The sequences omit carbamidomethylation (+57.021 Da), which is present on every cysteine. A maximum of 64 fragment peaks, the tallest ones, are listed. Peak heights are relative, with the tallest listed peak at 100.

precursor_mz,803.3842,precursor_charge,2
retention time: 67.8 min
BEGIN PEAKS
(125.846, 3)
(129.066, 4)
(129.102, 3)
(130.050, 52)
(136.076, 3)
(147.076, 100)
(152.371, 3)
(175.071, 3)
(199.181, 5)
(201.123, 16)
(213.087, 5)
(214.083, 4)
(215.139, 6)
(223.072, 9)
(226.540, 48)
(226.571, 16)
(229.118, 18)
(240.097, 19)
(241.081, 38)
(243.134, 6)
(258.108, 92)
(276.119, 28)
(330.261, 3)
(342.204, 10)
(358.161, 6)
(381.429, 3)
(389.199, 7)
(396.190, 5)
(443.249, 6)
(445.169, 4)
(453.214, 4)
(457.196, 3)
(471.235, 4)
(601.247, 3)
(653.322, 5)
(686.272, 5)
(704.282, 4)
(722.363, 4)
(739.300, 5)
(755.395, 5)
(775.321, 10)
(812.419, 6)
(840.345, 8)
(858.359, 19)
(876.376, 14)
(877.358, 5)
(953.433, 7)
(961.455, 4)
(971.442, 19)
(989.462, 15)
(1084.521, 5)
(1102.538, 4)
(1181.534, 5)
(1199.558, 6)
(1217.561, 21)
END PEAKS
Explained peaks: 129.066 is y1-18; 130.050 is y1-17; 147.076 is y1; 175.071 is b2; 201.123 is int(ID-28); 214.083 is b3-18; 215.139 is int(TI); 229.118 is int(ID); 243.134 is int(IE); 258.108 is y2-18; 276.119 is y2; 342.204 is int(IID); 358.161 is int(DIE); 389.199 is y3; 443.249 is int(TIID); 445.169 is b6-18; 686.272 is b9-18; 704.282 is b9; 775.321 is b10; 858.359 is b11-18; 876.376 is b11; 961.455 is a12; 971.442 is b12-18; 989.462 is b12; 1084.521 is b13-18; 1102.538 is b13; 1199.558 is b14-18; 1217.561 is b14
Best candidate: SSGSSGPSGATIIDIEQ, probability 99%
Molecular formula: C65H108N18O29
Calculated monoisotopic mass: 1604.7530 Da
Cleavages seen: 9 of 16
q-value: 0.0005
Neutral mass: 1604.754 Da
Specificity: one end was not made by the enzyme
Residues the ladder does not order: G3-G9

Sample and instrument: Sample: Fomitopsis pinicola. The sample was digested using trypsin. Instrument used: Orbitrap Exploris 480.